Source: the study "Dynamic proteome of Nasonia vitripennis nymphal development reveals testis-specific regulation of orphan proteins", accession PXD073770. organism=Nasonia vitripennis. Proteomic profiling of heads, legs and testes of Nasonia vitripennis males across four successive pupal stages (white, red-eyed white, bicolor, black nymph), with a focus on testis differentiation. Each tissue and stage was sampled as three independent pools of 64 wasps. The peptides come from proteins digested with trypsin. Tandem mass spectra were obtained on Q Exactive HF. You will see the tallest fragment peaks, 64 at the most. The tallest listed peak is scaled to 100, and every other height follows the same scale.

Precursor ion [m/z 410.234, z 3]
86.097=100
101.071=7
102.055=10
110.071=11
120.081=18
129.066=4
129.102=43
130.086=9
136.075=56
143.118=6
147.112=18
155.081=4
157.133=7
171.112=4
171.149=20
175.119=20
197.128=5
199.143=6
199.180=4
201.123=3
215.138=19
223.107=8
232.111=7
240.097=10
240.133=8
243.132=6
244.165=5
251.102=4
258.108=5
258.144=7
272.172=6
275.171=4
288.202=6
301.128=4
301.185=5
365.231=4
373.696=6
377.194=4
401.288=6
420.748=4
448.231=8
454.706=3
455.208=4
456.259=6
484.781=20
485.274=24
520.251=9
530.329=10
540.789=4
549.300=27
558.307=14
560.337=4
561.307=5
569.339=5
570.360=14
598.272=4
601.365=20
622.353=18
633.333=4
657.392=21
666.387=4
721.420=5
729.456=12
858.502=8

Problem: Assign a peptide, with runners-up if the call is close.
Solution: IEQEKAELLR
Probability correct: 0.99
Lower-ranked matches: none

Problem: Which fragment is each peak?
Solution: 86.097 -> L/I immonium; 101.071 -> Q immonium; 102.055 -> E immonium; 175.119 -> y1; 215.138 -> a2; 240.097 -> internal-EQ-H2O; 240.133 -> internal-EK-H2O; 243.132 -> b2; 258.108 -> internal-EQ; 258.144 -> internal-EK; 288.202 -> y2; 301.185 -> y5^2+; 365.231 -> y6^2+; 401.288 -> y3; 420.748 -> y7-H2O^2+; 484.781 -> y8-H2O^2+; 485.274 -> y8-NH3^2+; 530.329 -> y4; 549.300 -> y9-H2O^2+; 558.307 -> y9^2+; 601.365 -> y5; 729.456 -> y6; 858.502 -> y7